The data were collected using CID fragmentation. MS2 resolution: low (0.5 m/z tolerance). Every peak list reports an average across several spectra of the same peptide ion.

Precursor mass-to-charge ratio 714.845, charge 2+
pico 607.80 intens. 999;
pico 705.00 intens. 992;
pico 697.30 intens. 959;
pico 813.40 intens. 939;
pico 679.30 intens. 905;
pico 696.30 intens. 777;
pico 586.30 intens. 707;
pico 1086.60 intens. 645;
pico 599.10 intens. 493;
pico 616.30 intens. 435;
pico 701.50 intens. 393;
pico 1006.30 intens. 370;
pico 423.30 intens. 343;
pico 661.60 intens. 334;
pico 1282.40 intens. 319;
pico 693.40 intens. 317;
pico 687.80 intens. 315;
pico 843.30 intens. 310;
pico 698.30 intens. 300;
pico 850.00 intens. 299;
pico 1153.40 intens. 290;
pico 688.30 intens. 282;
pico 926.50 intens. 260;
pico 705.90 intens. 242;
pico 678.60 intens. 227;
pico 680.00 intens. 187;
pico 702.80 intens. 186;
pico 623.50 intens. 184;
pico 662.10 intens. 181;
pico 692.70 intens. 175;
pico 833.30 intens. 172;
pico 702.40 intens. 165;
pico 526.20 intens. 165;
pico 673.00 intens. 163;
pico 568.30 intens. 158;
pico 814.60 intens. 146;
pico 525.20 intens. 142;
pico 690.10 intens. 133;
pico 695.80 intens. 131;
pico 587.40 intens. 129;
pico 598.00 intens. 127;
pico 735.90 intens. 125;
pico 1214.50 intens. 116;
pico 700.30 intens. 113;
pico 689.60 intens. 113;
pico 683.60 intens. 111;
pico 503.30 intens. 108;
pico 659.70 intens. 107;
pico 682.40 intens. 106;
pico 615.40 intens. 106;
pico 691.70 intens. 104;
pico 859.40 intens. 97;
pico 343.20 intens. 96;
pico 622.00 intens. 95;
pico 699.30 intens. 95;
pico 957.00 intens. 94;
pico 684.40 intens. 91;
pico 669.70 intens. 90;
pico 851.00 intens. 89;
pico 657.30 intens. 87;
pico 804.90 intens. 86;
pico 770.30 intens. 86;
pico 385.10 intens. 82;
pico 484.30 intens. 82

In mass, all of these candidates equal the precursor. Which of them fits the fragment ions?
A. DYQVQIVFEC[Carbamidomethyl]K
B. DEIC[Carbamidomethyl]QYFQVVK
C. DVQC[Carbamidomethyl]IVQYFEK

C, that is, DVQC[Carbamidomethyl]IVQYFEK.

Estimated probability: 0.99
Ions assigned: 423.30: y3; 586.30: y4; 813.40: y6; 926.50: y7; 1086.60: y8; 1214.50: y9; 607.80: y9^2+; 657.30: y10^2+; 343.20: b3; 503.30: b4; 616.30: b5; 843.30: b7; 1006.30: b8; 1153.40: b9; 1282.40: b10; 568.30: y4-H2O; 697.30: b6-H2O or y5-NH3; 587.40: y4 iso1; 814.60: y6 iso1